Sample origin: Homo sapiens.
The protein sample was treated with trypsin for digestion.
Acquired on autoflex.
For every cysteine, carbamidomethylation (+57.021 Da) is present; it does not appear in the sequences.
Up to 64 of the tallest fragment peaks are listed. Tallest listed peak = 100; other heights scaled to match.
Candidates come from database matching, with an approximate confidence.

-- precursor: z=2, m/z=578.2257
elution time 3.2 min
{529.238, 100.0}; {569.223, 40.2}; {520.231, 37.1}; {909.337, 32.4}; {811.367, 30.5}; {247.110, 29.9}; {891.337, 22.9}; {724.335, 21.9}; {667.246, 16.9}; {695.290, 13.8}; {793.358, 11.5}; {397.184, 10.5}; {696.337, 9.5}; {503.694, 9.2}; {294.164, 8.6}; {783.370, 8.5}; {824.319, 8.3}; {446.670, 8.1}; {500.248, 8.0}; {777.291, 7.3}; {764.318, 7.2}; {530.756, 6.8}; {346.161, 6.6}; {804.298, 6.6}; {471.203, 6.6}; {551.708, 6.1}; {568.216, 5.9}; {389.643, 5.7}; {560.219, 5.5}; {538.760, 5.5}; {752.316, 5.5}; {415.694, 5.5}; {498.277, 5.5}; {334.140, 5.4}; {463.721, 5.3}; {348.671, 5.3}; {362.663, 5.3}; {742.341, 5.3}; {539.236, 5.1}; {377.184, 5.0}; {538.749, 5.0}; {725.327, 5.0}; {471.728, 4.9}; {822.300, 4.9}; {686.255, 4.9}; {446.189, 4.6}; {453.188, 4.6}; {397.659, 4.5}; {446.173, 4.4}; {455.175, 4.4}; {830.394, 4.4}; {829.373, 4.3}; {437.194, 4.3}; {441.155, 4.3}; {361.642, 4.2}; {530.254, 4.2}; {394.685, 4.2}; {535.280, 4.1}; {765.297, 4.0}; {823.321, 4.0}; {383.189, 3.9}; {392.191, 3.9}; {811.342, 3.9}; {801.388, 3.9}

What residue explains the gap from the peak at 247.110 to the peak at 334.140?
The peaks are 87.030 apart, matching serine (S) with residue mass 87.032.

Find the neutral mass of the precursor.
Neutral mass: 1154.437 Da; formula: (m/z − 1.00728) × 2.

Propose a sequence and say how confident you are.
1. RHS(ph)HSHSPM (prob. 0.98)

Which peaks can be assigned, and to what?
247.110 -> y2; 294.164 -> b2; 334.140 -> y3; 362.663 -> b6-H3PO4++; 446.173 -> b7-H2O++; 446.670 -> b7-NH3++; 453.188 -> y4-H2O; 455.175 -> b7++; 471.203 -> y4; 500.248 -> b4-H3PO4; 503.694 -> b8++; 529.238 -> prec-H3PO4++; 569.223 -> prec-H2O++; 667.246 -> b5-H2O; 695.290 -> y6; 724.335 -> b6-H3PO4; 764.318 -> y7-H3PO4; 804.298 -> b6-H2O; 811.367 -> b7-H3PO4; 822.300 -> b6; 891.337 -> b7-H2O; 909.337 -> b7

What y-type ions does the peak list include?
y2, y3, y4 and y6.

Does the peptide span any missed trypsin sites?
1 (after R1).

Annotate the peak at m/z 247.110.
The ion observed at m/z 247.110 is y2. It represents the last 2 residues (PM), charge 1+.

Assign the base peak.
The peak at m/z 529.238 is assigned to prec-H3PO4++, which represents the whole peptide after loss of phosphoric acid.